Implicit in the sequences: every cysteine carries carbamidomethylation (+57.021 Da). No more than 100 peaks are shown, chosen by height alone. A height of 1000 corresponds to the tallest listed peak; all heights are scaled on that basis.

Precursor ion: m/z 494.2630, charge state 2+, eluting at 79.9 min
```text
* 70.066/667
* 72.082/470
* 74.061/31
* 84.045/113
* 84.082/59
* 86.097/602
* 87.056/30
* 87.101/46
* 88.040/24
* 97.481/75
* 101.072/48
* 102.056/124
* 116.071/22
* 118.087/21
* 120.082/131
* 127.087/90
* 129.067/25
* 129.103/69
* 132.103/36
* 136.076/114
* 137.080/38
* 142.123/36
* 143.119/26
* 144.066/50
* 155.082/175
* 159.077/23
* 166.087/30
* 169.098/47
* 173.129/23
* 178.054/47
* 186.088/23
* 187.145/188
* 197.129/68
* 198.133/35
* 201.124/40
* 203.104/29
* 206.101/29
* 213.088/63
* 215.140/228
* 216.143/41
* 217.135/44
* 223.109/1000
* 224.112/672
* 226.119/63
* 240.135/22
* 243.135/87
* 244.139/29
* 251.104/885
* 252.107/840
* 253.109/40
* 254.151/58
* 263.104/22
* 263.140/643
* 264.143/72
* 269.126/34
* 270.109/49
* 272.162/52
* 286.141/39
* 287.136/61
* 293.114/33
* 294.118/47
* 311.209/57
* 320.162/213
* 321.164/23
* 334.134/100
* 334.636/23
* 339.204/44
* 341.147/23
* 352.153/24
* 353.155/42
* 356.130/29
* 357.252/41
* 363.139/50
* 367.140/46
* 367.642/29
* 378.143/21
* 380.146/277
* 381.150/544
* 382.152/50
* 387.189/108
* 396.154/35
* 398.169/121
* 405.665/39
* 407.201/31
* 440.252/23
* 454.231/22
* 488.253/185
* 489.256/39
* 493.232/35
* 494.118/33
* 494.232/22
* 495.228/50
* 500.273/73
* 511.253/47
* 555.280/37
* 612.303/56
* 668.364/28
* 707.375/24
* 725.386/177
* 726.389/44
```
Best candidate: ITGLDPAGPF
Estimated probability: 99%
Elemental formula: C46H70N10O14
Calculated mass: 986.5073 Da
Mass error: +4.2 ppm
Share of listed intensity explained: 34%
Bond coverage: 6 of 9
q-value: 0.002
Stretches of unproven order: I1-T2, L4-D5, P6-A7
Marked peaks:
70.066	immonium P
74.061	immonium T
86.097	immonium L/I
87.101	immonium L/I M+1
88.040	immonium D
120.082	immonium F
166.087	y1
187.145	a2
197.129	b2-H2O
215.140	b2
216.143	b2 M+1
226.119	internal PAG
254.151	b3-H2O
263.140	y2
264.143	y2 M+1
272.162	b3
286.141	internal GLD
320.162	y3
321.164	y3 M+1
341.147	internal DPAG
387.189	internal TGLD
488.253	y5
489.256	y5 M+1
500.273	b5
668.364	b7
707.375	b8-H2O
725.386	b8
726.389	b8 M+1

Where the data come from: Conditions of this sample: organism: Montipora capitata; material: skeletal matrix; treatment: non-bleached. Digestion enzyme: trypsin. Spectra were acquired by HCD fragmentation; the instrument was Q Exactive.